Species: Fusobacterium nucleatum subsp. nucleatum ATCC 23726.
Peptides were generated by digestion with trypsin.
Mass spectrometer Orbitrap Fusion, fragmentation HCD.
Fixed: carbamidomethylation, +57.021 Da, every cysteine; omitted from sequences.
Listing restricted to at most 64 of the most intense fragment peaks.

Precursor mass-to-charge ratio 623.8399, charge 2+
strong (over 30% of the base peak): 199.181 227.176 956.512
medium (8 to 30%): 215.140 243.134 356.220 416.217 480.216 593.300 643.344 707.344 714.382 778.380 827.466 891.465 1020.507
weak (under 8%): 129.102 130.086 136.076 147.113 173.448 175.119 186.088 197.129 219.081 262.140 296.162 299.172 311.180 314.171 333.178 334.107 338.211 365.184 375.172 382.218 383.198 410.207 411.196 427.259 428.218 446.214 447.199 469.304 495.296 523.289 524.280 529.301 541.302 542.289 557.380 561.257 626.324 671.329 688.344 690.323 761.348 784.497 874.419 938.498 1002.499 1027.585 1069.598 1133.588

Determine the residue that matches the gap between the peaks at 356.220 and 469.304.
Peak-to-peak difference 113.084; matches leucine or isoleucine (L/I), residue mass 113.084.

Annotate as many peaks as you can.
  129.102 y(1)-H2O
  130.086 y(1)-NH3
  147.113 y(1)
  186.088 internal AN
  199.181 a(2)
  215.140 internal IE-CO
  219.081 internal M(+15.99)A
  227.176 b(2)
  243.134 internal IE
  262.140 y(2)
  296.162 internal ELA-H2O
  299.172 internal LAN
  314.171 internal ELA
  333.178 y(3)
  334.107 internal M(+15.99)AD
  338.211 b(3)-H2O
  356.220 b(3)
  375.172 internal NLM(+15.99)
  416.217 y(4)-CH4SO
  427.259 internal IELA
  428.218 internal ELAN
  469.304 b(4)
  480.216 y(4)
  529.301 y(5)-CH4SO
  593.300 y(5)
  643.344 y(6)-CH4SO
  690.323 y(6)-NH3
  707.344 y(6)
  714.382 y(7)-CH4SO
  761.348 y(7)-NH3
  778.380 y(7)
  827.466 y(8)-CH4SO
  891.465 y(8)
  956.512 y(9)-CH4SO
  1002.499 y(9)-H2O
  1020.507 y(9)
  1069.598 y(10)-CH4SO
  1133.588 y(10)

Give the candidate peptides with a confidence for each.
LIELANLM(+15.99)ADK [99%]

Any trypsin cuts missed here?
Count: 0.

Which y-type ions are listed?
y1, y2, y3, y4, y5, y6, y7, y8, y9 and y10.

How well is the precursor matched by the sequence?
The calculated m/z is 623.8392, so the error is +1.1 ppm.